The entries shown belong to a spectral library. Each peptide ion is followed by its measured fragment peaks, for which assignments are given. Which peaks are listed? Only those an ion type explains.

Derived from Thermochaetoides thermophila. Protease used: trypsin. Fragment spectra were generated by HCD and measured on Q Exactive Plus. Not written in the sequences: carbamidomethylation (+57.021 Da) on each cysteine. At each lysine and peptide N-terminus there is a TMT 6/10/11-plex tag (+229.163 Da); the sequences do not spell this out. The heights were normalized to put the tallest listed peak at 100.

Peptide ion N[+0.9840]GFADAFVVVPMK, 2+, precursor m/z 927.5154
120.080 7 immonium F
219.112 1 int. FA
230.170 33 cleaved tag
318.181 2 int. AFV
334.138 1 int. FAD
345.196 58 b1+
376.275 24 y1+
402.217 3 b2+
405.175 1 int. FADA
417.248 1 int. AFVV
433.206 1 int. DAFV
507.315 3 y2+
521.290 4 a3+
549.286 5 b3+
586.358 1 y3-H2O+
592.328 2 a4+
604.368 100 y3+
620.323 6 b4+
703.436 25 y4+
717.341 2 b5-H2O+
735.350 33 b5+
802.506 13 y5+
806.386 17 b6+
901.576 6 y6+
918.507 5 prec-H2O++
925.455 5 a7+
953.453 28 b7+
1024.527 4 a8+
1048.642 4 y7+
1052.523 31 b8+
1119.683 8 y8+
1123.595 2 a9+
1151.590 32 b9+
1222.664 2 a10+
1234.699 2 y9+
1250.659 26 b10+
1509.829 7 y12+
Reliability: confident

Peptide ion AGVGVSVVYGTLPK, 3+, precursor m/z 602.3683
136.075 14 immonium Y
221.092 2 int. YG
230.170 6 cleaved tag
235.143 2 int. VY-CO
237.167 6 y2++
263.138 2 int. VY
304.128 7 int. YGT-H2O
320.160 1 int. VYG
322.139 3 int. YGT
376.275 8 y1+
457.296 4 b3+
473.327 100 y2+
514.317 6 b4+
585.391 2 a5+
586.411 6 y3+
613.386 9 b5+
682.407 21 b6-H2O+
687.459 4 y4+
700.418 21 b6+
726.471 4 y5-H2O+
744.481 12 y5+
771.492 3 a7+
781.476 7 b7-H2O+
799.486 31 b7+
870.561 1 a8+
889.533 4 y6-H2O+
898.555 25 b8+
907.544 7 y6+
1061.619 2 b9+
1118.640 1 b10+
1201.676 4 b11-H2O+
1219.689 1 b11+
Reliability: confident